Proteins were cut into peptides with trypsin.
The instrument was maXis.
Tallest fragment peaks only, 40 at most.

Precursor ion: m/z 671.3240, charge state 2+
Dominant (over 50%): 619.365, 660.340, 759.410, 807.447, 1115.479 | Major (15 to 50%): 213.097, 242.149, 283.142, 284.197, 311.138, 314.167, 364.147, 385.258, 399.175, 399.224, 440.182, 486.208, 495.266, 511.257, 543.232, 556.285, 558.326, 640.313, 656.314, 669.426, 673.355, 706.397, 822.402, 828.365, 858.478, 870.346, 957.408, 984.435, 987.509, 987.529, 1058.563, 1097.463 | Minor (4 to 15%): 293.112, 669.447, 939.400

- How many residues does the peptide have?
  Length: 13 residues.

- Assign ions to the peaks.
  y2 at 213.097, y3 at 399.175, y4 at 486.208, y5 at 543.232, y6 at 656.314, y8 at 828.365, y9 at 957.408, y11 at 1115.479, b3 at 284.197, y9-H2O at 939.400, y11-H2O at 1097.463

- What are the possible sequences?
  LIGTEGDIGSWGH - 0.99

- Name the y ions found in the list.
  y2, y3, y4, y5, y6, y8, y9 and y11.